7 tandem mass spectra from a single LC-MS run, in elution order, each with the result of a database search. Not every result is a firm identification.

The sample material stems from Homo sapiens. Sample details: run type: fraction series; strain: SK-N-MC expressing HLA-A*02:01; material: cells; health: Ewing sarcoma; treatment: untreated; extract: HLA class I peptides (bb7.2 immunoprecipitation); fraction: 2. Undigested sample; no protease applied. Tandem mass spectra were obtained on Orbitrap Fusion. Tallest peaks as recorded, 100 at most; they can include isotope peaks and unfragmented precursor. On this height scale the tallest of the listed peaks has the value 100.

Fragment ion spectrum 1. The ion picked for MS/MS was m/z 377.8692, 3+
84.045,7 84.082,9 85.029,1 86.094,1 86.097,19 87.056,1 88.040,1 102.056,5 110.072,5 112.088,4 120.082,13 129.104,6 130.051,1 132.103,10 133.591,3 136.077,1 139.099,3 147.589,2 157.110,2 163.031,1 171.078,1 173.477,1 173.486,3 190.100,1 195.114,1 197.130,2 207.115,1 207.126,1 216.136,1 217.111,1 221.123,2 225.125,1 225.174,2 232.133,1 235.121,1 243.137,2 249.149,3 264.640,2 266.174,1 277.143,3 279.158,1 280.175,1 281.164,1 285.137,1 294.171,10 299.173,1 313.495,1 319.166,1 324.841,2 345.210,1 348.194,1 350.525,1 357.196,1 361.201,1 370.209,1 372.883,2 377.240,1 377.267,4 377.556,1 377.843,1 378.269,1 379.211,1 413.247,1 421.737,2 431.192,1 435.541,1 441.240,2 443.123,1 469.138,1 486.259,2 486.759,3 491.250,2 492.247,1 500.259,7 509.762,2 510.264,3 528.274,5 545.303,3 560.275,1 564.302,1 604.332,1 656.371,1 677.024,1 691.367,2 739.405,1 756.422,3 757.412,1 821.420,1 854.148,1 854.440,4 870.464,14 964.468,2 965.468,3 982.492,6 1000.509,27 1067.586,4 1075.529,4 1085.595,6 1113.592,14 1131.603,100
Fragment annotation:
mz,ion
84.045,imm(E-H2O)
84.082,imm(K-NH3)
86.097,imm(L/I)
87.056,imm(N)
102.056,imm(E)
110.072,imm(H)
112.088,imm(R-NH3)
120.082,imm(F)
132.103,y1
147.589,b2++
221.123,b3++
243.137,y2-H2O
264.640,b4++
266.174,a2
277.143,b2-NH3
294.171,b2
370.209,b6-H2O++
413.247,a3
441.240,b3
492.247,b8-NH3++
510.264,b4-H2O
528.274,b4
604.332,y5
656.371,b5
691.367,y6
739.405,b6-H2O
757.412,b6
821.420,y7-NH3
854.440,b7-NH3
982.492,b8-H2O
1000.509,b8
1131.603,prec
Sequence: RHFSKTNEL
Estimated probability: 0.99
Chemical formula: C49H78N16O15; Source protein: Uracil-DNA glycosylase (UNG, P13051); Position in protein: 291-299; Measured neutral mass: 1130.586 Da

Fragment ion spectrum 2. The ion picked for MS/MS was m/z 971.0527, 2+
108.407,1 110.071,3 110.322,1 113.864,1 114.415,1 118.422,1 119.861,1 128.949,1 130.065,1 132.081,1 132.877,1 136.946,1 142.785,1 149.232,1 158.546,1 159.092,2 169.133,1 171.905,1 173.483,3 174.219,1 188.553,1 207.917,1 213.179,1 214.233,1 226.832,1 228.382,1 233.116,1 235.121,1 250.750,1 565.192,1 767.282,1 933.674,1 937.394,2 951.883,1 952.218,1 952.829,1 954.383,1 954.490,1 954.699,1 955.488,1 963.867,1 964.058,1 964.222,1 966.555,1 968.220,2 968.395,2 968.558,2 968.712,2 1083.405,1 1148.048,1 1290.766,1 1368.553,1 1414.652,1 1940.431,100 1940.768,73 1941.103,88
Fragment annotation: no ion series assigned
Sequence: unidentified
Measured neutral mass: 1940.091 Da

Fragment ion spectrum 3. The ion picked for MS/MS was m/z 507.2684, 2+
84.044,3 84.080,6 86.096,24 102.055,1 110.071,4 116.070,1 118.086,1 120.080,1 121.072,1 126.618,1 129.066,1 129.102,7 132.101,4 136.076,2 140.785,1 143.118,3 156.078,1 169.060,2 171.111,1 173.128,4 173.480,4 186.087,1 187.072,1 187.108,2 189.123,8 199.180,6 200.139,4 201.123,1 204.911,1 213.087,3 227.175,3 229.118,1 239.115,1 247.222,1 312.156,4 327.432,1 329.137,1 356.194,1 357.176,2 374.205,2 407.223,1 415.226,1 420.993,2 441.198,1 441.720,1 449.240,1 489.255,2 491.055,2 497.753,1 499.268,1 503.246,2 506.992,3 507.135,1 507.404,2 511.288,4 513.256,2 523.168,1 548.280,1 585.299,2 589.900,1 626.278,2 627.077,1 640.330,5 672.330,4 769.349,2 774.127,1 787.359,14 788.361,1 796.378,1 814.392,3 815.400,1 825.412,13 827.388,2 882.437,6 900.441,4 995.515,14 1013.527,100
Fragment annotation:
mz,ion
84.044,imm(E-H2O)
84.080,imm(K-NH3)
86.096,imm(L/I)
102.055,imm(E)
132.101,y1
171.111,y2-H2O
189.123,y2
200.139,b2
312.156,b6-NH3++
356.194,y4-H2O
357.176,y4-NH3
374.205,y4
441.198,internal-PDVE
441.720,b9++
503.246,y5
511.288,b5
626.278,internal-PDVEGQ
640.330,b6
796.378,y8-H2O
814.392,y8
815.400,y8 isotope
825.412,b8
882.437,b9
1013.527,prec
Sequence: KAPDVEGQGL
Estimated probability: 0.85
Chemical formula: C43H72N12O16; Source protein: Neuroblast differentiation-associated protein AHNAK (AHNAK, Q09666); Position in protein: 1111-1120; Measured neutral mass: 1012.522 Da

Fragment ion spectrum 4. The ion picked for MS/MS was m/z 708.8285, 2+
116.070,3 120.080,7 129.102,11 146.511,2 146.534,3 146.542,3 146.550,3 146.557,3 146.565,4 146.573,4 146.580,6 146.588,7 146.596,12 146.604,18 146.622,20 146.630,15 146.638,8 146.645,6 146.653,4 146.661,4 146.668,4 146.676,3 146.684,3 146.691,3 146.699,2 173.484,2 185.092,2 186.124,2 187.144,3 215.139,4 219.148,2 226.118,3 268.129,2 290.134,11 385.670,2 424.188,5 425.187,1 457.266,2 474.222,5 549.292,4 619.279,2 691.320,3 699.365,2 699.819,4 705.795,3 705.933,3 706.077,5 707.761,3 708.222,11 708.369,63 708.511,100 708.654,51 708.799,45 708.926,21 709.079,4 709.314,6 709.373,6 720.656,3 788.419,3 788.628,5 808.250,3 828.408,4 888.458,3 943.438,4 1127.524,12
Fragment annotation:
mz,ion
187.144,a2
215.139,b2
290.134,y3
457.266,b4
474.222,y5
699.819,prec-H2O++
828.408,b7
943.438,b8
1127.524,b10
Sequence: TLLEDQQDPSPSS
Estimated probability: 0.90
Chemical formula: C58H93N15O26; Source protein: Echinoderm microtubule-associated protein-like 4 (EML4, Q9HC35); Position in protein: 969-981; Measured neutral mass: 1415.642 Da

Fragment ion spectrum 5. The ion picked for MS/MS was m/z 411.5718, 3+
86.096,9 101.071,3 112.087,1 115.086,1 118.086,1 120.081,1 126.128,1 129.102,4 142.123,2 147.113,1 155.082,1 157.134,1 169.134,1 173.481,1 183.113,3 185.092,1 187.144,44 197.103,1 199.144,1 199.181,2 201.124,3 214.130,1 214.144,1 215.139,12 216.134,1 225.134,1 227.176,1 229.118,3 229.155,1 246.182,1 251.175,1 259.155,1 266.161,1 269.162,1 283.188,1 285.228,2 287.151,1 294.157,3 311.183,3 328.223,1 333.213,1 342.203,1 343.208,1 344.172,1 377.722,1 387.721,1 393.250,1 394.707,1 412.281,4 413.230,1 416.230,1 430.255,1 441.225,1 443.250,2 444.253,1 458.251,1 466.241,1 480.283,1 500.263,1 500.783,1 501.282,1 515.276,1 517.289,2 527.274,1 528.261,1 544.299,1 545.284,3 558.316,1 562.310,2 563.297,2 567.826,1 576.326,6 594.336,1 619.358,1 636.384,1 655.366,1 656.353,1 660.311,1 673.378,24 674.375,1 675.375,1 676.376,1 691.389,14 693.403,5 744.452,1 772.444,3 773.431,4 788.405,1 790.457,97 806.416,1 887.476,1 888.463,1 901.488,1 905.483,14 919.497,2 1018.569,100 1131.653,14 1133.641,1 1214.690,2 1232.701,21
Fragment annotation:
mz,ion
86.096,imm(L/I)
112.087,imm(R-NH3)
118.086,y1
120.081,imm(F)
155.082,internal-PG
187.144,a2
199.181,internal-LL-CO
201.124,internal-LD-CO
214.130,internal-GR
215.139,b2
216.134,internal-SK
227.176,internal-LL
229.118,internal-LD
229.155,y2-NH3
246.182,y2
311.183,internal-PGR
328.223,b3
333.213,y3
342.203,internal-LLD
443.250,b4
444.253,b4 isotope
458.251,internal-PGRF
480.283,y4
500.783,y9-H2O++
545.284,internal-PGRFS
558.316,b10++
619.358,y5-NH3
636.384,y5
673.378,internal-PGRFSK
674.375,internal-PGRFSK isotope
693.403,y6
772.444,y7-H2O
773.431,y7-NH3
790.457,y7
887.476,y8-H2O
888.463,y8-NH3
905.483,y8
1018.569,y9
1131.653,y10
1232.701,prec
Sequence: TLLDPGRFSKV
Estimated probability: 0.99
Chemical formula: C56H93N15O16; Source protein: AT-rich interactive domain-containing protein 1A (ARID1A, O14497); Position in protein: 1743-1753; Measured neutral mass: 1231.694 Da

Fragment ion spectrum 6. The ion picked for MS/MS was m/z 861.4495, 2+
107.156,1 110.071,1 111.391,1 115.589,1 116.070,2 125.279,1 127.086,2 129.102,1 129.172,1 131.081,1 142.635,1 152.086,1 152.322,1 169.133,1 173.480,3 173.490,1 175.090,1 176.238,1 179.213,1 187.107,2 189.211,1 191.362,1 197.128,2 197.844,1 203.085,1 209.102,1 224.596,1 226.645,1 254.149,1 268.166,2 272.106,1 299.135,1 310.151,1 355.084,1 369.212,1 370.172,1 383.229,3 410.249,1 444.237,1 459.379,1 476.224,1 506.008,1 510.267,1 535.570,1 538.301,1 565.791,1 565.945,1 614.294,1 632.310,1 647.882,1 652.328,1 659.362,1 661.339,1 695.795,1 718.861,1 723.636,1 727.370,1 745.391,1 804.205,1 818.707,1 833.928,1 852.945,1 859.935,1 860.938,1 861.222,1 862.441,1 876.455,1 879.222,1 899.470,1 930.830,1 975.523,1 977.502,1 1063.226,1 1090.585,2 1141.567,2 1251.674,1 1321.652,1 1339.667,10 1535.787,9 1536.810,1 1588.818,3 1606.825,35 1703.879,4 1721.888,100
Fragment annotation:
mz,ion
110.071,imm(H)
116.070,y1
175.090,a2
187.107,y2
203.085,b2
268.166,y3-H2O
272.106,b3-H2O
310.151,internal-TAH
369.212,internal-TPVA
383.229,y4
614.294,b7-H2O
632.310,b7
718.861,b15++
745.391,b8
876.455,y9
899.470,b10-H2O
977.502,y10
1090.585,y11
1141.567,b12
1321.652,b14-H2O
1339.667,b14
1535.787,b16
1588.818,b17-H2O
1606.825,b17
1721.888,prec
Sequence: AMSAGTLLTAHSPTPVAP
Estimated probability: 0.90
Chemical formula: C75H124N20O24S; Source protein: Myelin-associated neurite-outgrowth inhibitor (FAM168B, A1KXE4); Position in protein: 155-172; Measured neutral mass: 1720.884 Da

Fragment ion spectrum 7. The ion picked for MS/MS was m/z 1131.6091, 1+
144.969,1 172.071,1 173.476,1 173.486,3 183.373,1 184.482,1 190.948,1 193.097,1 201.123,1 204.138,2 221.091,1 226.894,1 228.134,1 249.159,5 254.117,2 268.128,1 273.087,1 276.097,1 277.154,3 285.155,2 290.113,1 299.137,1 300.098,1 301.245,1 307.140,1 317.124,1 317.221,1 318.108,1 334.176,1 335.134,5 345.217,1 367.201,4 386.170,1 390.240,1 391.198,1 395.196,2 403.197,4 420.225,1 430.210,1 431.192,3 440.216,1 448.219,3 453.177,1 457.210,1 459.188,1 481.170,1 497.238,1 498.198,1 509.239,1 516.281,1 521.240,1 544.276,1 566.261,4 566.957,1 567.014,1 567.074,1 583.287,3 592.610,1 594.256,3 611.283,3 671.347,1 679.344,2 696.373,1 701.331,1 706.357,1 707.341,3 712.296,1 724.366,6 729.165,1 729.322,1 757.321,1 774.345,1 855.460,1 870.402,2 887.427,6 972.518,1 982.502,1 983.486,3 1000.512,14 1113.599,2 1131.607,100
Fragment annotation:
mz,ion
172.071,internal-NG
193.097,internal-GY-CO
221.091,internal-GY
228.134,internal-LN
249.159,a2
277.154,b2
285.155,internal-LNG
334.176,internal-GYI
335.134,internal-NGY
390.240,y3-H2O
391.198,b3
420.225,a4
430.210,b4-H2O
431.192,b4-NH3
440.216,internal-YIY
448.219,b4
497.238,internal-GYIY
583.287,a5
594.256,b5-NH3
611.283,b5
696.373,a6
706.357,b6-H2O
707.341,b6-NH3
724.366,b6
855.460,y7
870.402,b7-NH3
887.427,b7
972.518,a8
982.502,b8-H2O
983.486,b8-NH3
1000.512,b8
1113.599,prec-H2O
1131.607,prec
Sequence: YLNGYIYIL
Estimated probability: 0.99
Chemical formula: C57H82N10O14; Measured neutral mass: 1130.602 Da